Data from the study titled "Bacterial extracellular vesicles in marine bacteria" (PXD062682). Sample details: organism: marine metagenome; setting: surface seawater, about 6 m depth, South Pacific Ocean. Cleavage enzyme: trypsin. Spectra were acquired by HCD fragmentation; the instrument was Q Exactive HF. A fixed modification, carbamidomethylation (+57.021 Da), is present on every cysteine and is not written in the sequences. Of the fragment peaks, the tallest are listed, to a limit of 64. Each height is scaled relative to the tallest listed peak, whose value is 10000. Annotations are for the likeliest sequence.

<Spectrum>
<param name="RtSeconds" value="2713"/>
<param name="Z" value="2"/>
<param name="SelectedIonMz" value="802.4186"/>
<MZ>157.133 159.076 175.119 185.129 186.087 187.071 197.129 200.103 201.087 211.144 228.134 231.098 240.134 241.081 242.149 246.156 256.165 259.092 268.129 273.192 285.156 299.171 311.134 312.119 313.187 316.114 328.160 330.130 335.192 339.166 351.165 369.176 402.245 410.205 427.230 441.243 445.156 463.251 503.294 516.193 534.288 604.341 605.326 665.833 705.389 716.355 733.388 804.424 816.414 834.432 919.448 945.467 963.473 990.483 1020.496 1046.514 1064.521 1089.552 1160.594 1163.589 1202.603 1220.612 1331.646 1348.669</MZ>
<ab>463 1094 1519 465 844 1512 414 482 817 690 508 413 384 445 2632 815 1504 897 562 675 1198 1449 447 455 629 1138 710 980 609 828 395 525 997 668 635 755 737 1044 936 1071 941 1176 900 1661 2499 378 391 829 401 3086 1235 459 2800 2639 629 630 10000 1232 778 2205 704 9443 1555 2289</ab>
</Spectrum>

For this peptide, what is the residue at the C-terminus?
Residue: arginine (R).

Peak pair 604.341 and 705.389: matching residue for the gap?
The spacing comes out at 101.048. That corresponds to threonine (T), residue mass 101.048.

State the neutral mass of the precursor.
From (m/z − 1.00728) × 2 we get 1602.823 Da.

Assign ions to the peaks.
157.133 int AI-CO; 159.076 int TG; 175.119 y(1); 185.129 int AI; 186.087 int QG; 228.134 int GVA; 231.098 int TE; 241.081 int EE-H2O; 242.149 int IQ; 246.156 y(2); 256.165 b(3); 259.092 int EE; 285.156 int QGV; 299.171 int IQG; 313.187 int AIQ; 402.245 y(4); 441.243 b(5); 503.294 y(5); 604.341 y(6); 665.833 y(13)-H2O²⁺; 705.389 y(7); 816.414 y(8)-H2O; 834.432 y(8); 945.467 y(9)-H2O; 963.473 y(9); 1046.514 y(10)-H2O; 1064.521 y(10); 1163.589 y(11); 1220.612 y(12); 1331.646 y(13)-NH3; 1348.669 y(13)

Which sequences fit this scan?
  AAIQGVTEETTTGVAR (confident, 99%)

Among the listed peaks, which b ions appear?
b3 and b5.

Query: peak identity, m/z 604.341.
The ion y(6) accounts for m/z 604.341: the last 6 residues (TTGVAR), charge 1+.